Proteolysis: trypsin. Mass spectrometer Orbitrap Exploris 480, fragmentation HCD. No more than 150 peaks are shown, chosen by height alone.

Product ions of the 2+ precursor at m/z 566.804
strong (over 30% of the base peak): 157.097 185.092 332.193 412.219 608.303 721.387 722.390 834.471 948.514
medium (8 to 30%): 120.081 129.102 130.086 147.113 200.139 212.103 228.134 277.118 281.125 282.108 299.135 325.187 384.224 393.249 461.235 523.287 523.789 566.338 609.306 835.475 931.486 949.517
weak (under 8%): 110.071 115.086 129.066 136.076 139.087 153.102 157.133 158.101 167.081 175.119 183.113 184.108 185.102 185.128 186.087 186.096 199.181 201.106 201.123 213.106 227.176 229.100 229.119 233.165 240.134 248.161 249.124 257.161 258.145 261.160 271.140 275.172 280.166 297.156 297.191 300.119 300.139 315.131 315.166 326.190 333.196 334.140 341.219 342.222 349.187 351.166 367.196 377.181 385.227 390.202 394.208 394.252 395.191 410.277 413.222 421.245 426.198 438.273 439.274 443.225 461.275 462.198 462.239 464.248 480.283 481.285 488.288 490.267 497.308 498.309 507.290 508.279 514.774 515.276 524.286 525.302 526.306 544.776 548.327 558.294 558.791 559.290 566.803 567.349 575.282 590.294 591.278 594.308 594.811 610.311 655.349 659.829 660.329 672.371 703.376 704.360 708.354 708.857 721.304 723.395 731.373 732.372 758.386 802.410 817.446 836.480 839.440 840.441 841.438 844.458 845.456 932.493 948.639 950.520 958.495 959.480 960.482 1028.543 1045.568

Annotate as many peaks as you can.
147.113 is y1, 275.172 is y2, 332.193 is y3, 461.235 is y4, 608.303 is y5, 721.387 is y6, 834.471 is y7, 948.514 is y8, 1045.568 is y9, 523.287 is y9^2+, 185.092 is b2, 299.135 is b3, 412.219 is b4, 525.302 is b5, 672.371 is b6, 129.102 is y1-H2O, 130.086 is y1-NH3, 257.161 is y2-H2O, 258.145 is y2-NH3, 315.166 is y3-NH3, 443.225 is y4-H2O, 590.294 is y5-H2O, 591.278 is y5-NH3, 703.376 is y6-H2O, 704.360 is y6-NH3, 817.446 is y7-NH3, 931.486 is y8-NH3, 1028.543 is y9-NH3, 514.774 is y9-NH3^2+, 167.081 is b2-H2O, 281.125 is b3-H2O, 282.108 is b3-NH3, 394.208 is b4-H2O, 395.191 is b4-NH3, 507.290 is b5-H2O, 508.279 is b5-NH3, 655.349 is b6-NH3, 157.097 is a2, 271.140 is a3, 384.224 is a4, 497.308 is a5, 558.294 is parent-NH3^2+, 566.803 is parent^2+, 184.108 is int. PN-CO, 186.087 is int. GQ, 199.181 is int. LI-CO, 200.139 is int. NL-CO, 212.103 is int. PN, 227.176 is int. LI, 228.134 is int. NL, 233.165 is int. IF-CO, 249.124 is int. FE-CO, 261.160 is int. IF, 277.118 is int. FE, 315.131 is int. EGQ, 325.187 is int. PNL, 334.140 is int. FEG, 341.219 is int. NLI, 390.202 is int. IFE, 438.273 is int. PNLI, 462.198 is int. FEGQ, 488.288 is int. NLIF, 120.081 is imm F, 158.101 is a2 13C, 213.106 is int. PN 13C, 300.139 is b3 13C, 326.190 is int. PNL 13C, 333.196 is y3 13C, 342.222 is int. NLI 13C, 385.227 is a4 13C, 413.222 is b4 13C, 439.274 is int. PNLI 13C, 462.239 is y4 13C, 498.309 is a5 13C, 515.276 is y9-NH3^2+ 13C, 523.789 is y9^2+ 13C, 524.286 is y9^2+ 13C2, 526.306 is b5 13C, 558.791 is parent-NH3^2+ 13C, 559.290 is parent-NH3^2+ 13C2, 609.306 is y5 13C, 610.311 is y5 13C2, 722.390 is y6 13C, 723.395 is y6 13C2, 835.475 is y7 13C, 836.480 is y7 13C2, 932.493 is y8-NH3 13C, 949.517 is y8 13C, 950.520 is y8 13C2

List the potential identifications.
#1 SPNLIFEGQK: 99%

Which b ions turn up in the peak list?
b2, b3, b4, b5 and b6.

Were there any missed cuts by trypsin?
None were missed.

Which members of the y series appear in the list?
y1, y2, y3, y4, y5, y6, y7, y8 and y9.

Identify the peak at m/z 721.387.
For m/z 721.387, the assignment is y6: the last 6 residues (IFEGQK), charge 1+.